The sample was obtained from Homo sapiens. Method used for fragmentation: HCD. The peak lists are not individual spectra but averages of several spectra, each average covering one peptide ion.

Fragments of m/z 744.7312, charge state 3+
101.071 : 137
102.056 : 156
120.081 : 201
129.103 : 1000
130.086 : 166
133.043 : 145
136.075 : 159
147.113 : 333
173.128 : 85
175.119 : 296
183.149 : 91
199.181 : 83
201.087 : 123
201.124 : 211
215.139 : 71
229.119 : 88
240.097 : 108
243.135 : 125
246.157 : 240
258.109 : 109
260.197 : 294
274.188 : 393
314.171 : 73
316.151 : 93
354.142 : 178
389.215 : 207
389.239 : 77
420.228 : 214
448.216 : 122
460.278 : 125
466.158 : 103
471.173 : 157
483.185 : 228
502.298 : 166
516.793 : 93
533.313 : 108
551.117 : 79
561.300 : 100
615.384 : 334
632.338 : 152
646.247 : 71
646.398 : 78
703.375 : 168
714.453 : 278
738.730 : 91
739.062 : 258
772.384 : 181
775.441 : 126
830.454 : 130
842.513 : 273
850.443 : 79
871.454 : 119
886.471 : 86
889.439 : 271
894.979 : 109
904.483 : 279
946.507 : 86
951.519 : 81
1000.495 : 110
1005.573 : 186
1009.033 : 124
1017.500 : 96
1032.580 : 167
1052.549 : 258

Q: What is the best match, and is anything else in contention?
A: KSDLEAQVESLKEELLC(cam)LK (very strong, 99%)

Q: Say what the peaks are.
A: 129.103 = y1-H2O+; 147.113 = y1+; 260.197 = y2+; 904.483 = y7+; 1052.549 = y18++; 739.062 = p-NH3+++; 420.228 = y3+; 772.384 = b7+; 1032.580 = y8+; 130.086 = y1-NH3+; 102.056 = E immonium; 133.043 = C(cam) immonium; 101.071 = Q immonium; 830.454 = y14++; 775.441 = y6+; 1009.033 = y17++; 871.454 = b8+; 1000.495 = b9+; 894.979 = y15++; 533.313 = y4+; 516.793 = y8++; 316.151 = internal SDL; 738.730 = p-H2O+++; 886.471 = y7-H2O+; 951.519 = y16++; 850.443 = b15++; 646.398 = y5+; 314.171 = internal LEA

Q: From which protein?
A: Keratin, type I cuticular Ha1 (KRT31, Q15323), residues 173 to 191 (not unique: other genes encoding it, 1).